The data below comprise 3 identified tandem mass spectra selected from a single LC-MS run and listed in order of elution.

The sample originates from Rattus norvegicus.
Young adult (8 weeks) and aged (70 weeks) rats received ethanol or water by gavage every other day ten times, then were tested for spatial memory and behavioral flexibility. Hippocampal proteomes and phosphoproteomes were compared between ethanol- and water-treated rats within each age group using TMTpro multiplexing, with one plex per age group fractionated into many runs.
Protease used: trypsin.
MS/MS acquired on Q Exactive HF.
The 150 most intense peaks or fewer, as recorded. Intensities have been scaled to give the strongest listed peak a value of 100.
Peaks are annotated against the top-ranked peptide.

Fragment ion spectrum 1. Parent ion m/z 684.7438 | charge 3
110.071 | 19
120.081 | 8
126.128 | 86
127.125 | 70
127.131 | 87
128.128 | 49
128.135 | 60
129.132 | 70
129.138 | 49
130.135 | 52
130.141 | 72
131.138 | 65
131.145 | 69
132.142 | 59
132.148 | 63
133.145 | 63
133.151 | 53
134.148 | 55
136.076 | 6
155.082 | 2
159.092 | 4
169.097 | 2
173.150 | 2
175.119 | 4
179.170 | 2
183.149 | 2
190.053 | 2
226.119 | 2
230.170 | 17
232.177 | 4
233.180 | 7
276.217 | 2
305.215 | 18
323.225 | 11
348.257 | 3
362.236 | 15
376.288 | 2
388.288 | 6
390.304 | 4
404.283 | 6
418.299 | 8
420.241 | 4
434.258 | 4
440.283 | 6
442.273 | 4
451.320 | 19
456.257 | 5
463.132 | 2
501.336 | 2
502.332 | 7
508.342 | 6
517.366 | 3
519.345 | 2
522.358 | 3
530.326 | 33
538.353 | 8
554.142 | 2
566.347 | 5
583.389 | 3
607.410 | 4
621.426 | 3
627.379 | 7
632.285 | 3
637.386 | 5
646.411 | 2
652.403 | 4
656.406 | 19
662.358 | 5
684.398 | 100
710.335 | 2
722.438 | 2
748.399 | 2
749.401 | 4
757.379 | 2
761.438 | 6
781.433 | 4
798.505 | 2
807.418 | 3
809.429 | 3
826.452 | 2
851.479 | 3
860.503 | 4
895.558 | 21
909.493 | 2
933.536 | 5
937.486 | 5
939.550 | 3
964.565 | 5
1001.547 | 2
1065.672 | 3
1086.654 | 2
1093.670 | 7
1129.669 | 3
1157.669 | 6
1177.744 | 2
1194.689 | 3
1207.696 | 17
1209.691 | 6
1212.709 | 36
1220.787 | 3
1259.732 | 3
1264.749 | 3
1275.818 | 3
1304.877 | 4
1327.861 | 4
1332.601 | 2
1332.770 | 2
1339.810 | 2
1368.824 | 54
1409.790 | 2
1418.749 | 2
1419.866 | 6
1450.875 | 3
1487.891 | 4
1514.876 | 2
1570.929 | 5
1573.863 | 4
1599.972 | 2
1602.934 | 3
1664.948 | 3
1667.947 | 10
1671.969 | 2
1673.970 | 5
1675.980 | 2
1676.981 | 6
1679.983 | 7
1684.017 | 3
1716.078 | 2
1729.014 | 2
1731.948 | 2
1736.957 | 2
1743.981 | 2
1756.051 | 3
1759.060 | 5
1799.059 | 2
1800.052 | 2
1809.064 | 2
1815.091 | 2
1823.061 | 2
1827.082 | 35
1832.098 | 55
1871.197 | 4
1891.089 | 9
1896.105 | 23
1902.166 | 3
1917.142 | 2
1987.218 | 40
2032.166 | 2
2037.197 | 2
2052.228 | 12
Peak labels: 451.32: y1 +K(tmtpro); 538.35: y2 +S; 798.51: y4 +IF; 895.56: y5 +P; 1327.86: y6 +K(tmtpro); 1487.89: y7 +C(cam); 418.30: b1 +(tmtpro)-L; 1157.67: b4 +M(ox)C(cam)K(tmtpro); 1514.88: b7 +PIF; 1570.93: y8-64; 501.34: b2-64; 1093.67: b4-64; 1450.88: b7-64; 390.30: a1; 1129.67: a4; 2052.23: precursor; 120.08: F immonium; 305.22: cleaved tag; 126.13: reporter; 127.13: reporter; 127.13: reporter; 128.13: reporter; 128.14: reporter; 129.13: reporter; 129.14: reporter; 130.14: reporter; 130.14: reporter; 131.14: reporter; 131.15: reporter; 132.14: reporter; 132.15: reporter; 133.15: reporter; 133.15: reporter; 134.15: reporter
Interpretation: (tmtpro)-LM(ox)C(cam)K(tmtpro)PIFSK(tmtpro) 90%
Monoisotopic mass: 2051.2093 Da; Precursor mass error: +0.1 ppm

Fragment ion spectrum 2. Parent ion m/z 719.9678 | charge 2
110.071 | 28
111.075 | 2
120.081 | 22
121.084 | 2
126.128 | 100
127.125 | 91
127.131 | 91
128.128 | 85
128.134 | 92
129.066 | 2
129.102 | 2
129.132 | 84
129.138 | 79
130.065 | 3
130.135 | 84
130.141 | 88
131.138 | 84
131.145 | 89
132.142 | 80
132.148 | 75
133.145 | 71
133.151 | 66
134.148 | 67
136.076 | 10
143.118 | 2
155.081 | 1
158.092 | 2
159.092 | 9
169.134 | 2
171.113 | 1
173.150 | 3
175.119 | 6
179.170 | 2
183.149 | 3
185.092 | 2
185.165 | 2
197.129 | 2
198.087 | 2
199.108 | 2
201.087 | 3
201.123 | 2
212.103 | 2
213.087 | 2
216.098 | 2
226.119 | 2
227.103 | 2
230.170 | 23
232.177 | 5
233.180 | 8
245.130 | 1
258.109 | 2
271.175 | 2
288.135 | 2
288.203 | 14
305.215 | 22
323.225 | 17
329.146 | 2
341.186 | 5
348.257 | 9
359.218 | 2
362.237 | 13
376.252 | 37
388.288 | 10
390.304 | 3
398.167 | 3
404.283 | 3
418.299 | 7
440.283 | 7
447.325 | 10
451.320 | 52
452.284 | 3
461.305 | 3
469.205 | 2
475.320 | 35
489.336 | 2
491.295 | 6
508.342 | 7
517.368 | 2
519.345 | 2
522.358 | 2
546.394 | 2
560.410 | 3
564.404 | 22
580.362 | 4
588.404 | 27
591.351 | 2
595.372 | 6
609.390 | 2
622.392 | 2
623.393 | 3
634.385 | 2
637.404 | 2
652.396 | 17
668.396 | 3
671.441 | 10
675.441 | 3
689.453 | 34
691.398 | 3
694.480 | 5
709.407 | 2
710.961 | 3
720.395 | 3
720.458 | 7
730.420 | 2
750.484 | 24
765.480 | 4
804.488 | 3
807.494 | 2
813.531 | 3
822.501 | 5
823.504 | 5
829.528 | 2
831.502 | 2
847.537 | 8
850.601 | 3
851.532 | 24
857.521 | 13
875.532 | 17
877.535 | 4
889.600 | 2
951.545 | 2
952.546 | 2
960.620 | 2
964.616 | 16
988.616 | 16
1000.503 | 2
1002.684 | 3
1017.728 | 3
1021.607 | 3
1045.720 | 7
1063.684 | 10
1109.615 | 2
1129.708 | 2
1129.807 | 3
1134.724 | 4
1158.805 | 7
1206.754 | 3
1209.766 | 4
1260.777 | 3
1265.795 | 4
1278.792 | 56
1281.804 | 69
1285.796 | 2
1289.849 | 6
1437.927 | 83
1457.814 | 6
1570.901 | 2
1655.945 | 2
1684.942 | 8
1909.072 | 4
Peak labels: 451.32: y1 +K(tmtpro); 564.40: y2 +I; 750.48: y3 +W; 851.53: y4 +T; 964.62: y5 +L; 1063.68: y6 +V; 376.25: b1 +(tmtpro)-A; 475.32: b2 +V; 588.40: b3 +L; 689.45: b4 +T; 875.53: b5 +W; 988.62: b6 +I; 546.39: y2-18; 671.44: b4-18; 857.52: b5-18; 348.26: a1; 447.33: a2; 560.41: a3; 847.54: a5; 960.62: a6; 710.96: precursor-18^2; 159.09: W immonium; 305.22: cleaved tag; 126.13: reporter; 127.13: reporter; 127.13: reporter; 128.13: reporter; 128.13: reporter; 129.13: reporter; 129.14: reporter; 130.14: reporter; 130.14: reporter; 131.14: reporter; 131.15: reporter; 132.14: reporter; 132.15: reporter; 133.15: reporter; 133.15: reporter; 134.15: reporter
Interpretation: (tmtpro)-AVLTWIK(tmtpro) 99%
Monoisotopic mass: 1437.9205 Da; Precursor mass error: +0.4 ppm; Organism: Rattus norvegicus

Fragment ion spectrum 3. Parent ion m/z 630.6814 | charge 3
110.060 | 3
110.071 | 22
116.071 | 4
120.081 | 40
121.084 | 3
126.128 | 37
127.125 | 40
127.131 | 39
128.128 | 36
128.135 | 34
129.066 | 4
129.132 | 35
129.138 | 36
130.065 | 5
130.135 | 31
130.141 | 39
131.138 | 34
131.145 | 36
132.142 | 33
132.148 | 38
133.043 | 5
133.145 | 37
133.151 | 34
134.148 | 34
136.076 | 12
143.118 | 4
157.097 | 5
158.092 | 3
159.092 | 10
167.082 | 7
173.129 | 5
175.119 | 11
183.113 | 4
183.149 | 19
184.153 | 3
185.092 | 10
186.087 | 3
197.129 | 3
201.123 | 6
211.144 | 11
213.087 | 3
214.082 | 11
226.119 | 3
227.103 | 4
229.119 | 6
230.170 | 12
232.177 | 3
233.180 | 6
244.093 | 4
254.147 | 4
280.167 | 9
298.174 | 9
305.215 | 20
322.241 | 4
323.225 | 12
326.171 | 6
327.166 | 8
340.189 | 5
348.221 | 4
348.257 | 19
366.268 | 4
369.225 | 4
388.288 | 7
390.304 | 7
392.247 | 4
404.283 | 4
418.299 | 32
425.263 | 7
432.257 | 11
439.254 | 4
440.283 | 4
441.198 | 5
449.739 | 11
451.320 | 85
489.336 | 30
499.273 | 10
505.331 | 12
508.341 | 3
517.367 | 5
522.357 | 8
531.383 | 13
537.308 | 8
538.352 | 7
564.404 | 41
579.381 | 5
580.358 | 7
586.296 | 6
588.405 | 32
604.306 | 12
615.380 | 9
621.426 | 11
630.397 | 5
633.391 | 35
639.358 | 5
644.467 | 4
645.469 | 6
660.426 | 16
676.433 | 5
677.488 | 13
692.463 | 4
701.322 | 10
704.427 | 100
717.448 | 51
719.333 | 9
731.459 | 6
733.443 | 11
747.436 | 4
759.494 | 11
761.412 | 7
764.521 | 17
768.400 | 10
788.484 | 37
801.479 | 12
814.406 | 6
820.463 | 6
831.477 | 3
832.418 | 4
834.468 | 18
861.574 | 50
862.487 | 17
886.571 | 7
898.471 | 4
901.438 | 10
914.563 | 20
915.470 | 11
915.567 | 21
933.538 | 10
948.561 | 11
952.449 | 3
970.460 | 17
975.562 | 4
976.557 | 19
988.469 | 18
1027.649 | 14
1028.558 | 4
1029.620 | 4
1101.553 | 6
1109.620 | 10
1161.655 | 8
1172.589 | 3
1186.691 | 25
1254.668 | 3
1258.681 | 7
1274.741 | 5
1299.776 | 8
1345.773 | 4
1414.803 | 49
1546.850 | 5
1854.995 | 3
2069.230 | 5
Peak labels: 175.12: y1 +R; 425.26: y3 +HI; 639.36: y5 +VD; 768.40: y6 +E; 915.47: y7 +F; 1028.56: y8 +L; 392.25: b1 +(tmtpro)-S; 505.33: b2 +L; 733.44: b4 +LD; 862.49: b5 +E; 975.56: b6 +L; 158.09: y1-17; 110.07: H immonium; 120.08: F immonium; 305.22: cleaved tag; 126.13: reporter; 127.13: reporter; 127.13: reporter; 128.13: reporter; 128.14: reporter; 129.13: reporter; 129.14: reporter; 130.14: reporter; 130.14: reporter; 131.14: reporter; 131.15: reporter; 132.14: reporter; 132.15: reporter; 133.15: reporter; 133.15: reporter; 134.15: reporter; 121.08: F immonium+i
Interpretation: (tmtpro)-SLLDELFEVDHIR 85%
Monoisotopic mass: 1889.0219 Da; Precursor mass error: +0.2 ppm; Organism: Rattus norvegicus